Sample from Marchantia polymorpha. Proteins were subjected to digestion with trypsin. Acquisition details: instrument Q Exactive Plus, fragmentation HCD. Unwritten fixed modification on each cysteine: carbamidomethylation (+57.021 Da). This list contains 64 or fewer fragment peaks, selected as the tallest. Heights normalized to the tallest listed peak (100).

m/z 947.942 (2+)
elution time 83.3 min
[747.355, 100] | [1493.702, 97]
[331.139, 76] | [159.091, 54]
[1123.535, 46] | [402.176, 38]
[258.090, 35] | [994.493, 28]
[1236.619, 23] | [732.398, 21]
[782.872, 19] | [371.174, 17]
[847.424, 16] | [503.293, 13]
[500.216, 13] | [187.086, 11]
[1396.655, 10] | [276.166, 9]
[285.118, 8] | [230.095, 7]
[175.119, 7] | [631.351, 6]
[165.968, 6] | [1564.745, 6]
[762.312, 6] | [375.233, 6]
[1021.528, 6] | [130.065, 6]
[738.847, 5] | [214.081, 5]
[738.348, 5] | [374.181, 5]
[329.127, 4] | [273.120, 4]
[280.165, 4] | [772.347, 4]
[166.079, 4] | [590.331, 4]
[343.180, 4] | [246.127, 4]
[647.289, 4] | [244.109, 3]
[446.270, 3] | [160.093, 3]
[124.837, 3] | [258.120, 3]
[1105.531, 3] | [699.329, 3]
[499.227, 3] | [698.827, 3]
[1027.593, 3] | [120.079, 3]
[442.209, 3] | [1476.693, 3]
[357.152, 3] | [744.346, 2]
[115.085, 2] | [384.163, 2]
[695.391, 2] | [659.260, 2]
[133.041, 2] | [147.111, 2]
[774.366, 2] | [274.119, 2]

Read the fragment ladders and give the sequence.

Precursor record: m/z 947.942 | charge 2+ | neutral mass 1893.869 Da.

In the y series, reading runs from the C-terminus and begins at water plus a proton (19.018):
y1 175.119: +156.101 = R
y2 276.166: +101.047 = T
y3 375.233: +99.067 = V
y4 446.270: +71.037 = A
y5 503.293: +57.023 = G
y6 631.351: +128.058 = Q
y7 732.398: +101.047 = T
y8 847.424: +115.026 = D
y9 994.493: +147.069 = F
y10 1123.535: +129.042 = E
y11 1236.619: +113.084 = L/I
y12 1396.655: +160.036 = C(+57.02)
y13 1493.702: +97.047 = P
y14 1564.745: +71.043 = A
Last y ion to whole peptide (MH+): 330.13 = a stretch of undetermined residues

Stepping through the b ions from the N-terminus, beginning from a proton (1.007):
b ion 331.139: +330.132 = a stretch of undetermined residues
b ion 402.176: +71.037 = A
b ion 499.227: +97.051 = P
b ion 659.260: +160.033 = C(+57.02)
b ion 772.347: +113.087 = L/I

Together the steps give [330.132]APCLEFDTQGAVTR, with each open stretch written as its mass. Read L as L or I.

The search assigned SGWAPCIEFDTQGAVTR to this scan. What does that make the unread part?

SGW accounts for the 330.132 gap (calc. 330.133).
Its calculated mass is 1893.868 Da, and the precursor gives 1893.869.

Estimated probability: 0.99
Marked peaks: {"120.079": "imm F", "133.041": "imm C(cam)", "159.091": "imm W", "160.093": "imm W isotope", "175.119": "y1", "230.095": "internal-PC-CO", "244.109": "internal-GW", "246.127": "internal-CI-CO", "258.090": "internal-PC", "274.119": "internal-CI", "276.166": "y2", "329.127": "internal-APC", "331.139": "b3", "371.174": "internal-PCI", "374.181": "a4", "375.233": "y3", "384.163": "b4-H2O", "402.176": "b4", "442.209": "internal-APCI", "446.270": "y4", "499.227": "b5", "500.216": "internal-PCIE", "503.293": "y5", "631.351": "y6", "659.260": "b6", "698.827": "y12++", "699.329": "y12++ isotope", "732.398": "y7", "738.348": "y13-H2O++", "738.847": "y13-NH3++", "744.346": "a7", "747.355": "y13++", "762.312": "internal-PCIEFD", "772.347": "b7", "774.366": "y14-NH3++", "782.872": "y14++", "847.424": "y8", "994.493": "y9", "1105.531": "y10-H2O", "1123.535": "y10", "1236.619": "y11", "1396.655": "y12", "1493.702": "y13", "1564.745": "y14"}